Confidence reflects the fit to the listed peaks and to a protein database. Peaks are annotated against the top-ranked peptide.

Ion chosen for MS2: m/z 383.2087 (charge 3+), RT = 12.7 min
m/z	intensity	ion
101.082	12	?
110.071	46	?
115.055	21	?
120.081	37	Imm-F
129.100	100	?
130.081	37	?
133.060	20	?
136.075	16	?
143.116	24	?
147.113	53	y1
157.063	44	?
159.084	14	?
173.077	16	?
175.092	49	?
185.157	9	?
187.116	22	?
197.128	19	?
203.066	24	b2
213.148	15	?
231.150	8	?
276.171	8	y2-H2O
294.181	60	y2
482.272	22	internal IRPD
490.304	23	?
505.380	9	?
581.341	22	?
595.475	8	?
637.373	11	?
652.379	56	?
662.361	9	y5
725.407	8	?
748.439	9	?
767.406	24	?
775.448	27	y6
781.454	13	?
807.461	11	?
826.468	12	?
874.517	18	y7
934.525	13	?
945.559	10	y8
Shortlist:
  SDAVIRPDFK (99%)
Theoretical neutral mass: 1146.6033 Da
Precursor mass error: +0.8 ppm
Explained intensity: 28%
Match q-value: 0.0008
Neutral mass: 1146.604 Da
Residues whose order the peaks leave open: S1-D2, R6-D8

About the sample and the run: Peptides were produced with trypsin as the protease.